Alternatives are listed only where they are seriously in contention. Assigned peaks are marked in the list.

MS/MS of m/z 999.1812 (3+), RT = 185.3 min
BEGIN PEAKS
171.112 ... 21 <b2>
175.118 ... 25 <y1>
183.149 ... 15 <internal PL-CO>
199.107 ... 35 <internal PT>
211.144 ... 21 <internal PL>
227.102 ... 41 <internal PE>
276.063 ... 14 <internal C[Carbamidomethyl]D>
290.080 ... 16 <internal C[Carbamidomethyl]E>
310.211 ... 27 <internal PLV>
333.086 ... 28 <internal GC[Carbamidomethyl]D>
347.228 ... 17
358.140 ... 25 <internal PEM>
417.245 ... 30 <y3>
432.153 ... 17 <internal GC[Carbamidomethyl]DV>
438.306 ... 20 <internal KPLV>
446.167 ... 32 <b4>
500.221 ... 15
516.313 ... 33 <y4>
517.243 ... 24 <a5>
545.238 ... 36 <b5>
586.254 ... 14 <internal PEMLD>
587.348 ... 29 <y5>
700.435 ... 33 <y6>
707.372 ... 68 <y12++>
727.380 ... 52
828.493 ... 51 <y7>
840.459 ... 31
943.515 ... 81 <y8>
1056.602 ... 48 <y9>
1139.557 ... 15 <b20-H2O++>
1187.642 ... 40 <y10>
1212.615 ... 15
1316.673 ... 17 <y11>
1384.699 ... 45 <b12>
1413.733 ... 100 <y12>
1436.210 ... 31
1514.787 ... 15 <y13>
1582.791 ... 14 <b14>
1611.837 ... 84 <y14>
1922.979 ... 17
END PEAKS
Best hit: LGC[Carbamidomethyl]DVIC[Carbamidomethyl]EKPLVPTPEMLDQLAVIER, probability 99%
Modified residues: carbamidomethylation on C3 and carbamidomethylation on C7; Matched intensity: 86%; Bond coverage: 16 of 25; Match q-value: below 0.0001; Source protein: UDP-N-acetyl-2-amino-2-deoxy-D-glucuronate oxidase (wbpB, G3XD23); Residues: 94-119; Species: Pseudomonas aeruginosa; Measured neutral mass: 2994.522 Da; Order taken from the database: L1-G2, C3-D4, I6-V12, I24-E25

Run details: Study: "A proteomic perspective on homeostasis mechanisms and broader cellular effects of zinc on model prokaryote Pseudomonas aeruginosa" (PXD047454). The sample is from Pseudomonas aeruginosa PAO1. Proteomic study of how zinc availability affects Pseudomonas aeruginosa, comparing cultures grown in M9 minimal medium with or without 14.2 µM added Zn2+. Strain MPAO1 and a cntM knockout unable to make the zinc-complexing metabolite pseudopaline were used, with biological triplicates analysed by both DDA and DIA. Sample details: material: cells; medium: M9 minimal medium; time: 16 h (mid-log phase). For digestion, trypsin was used. Acquired on Q Exactive.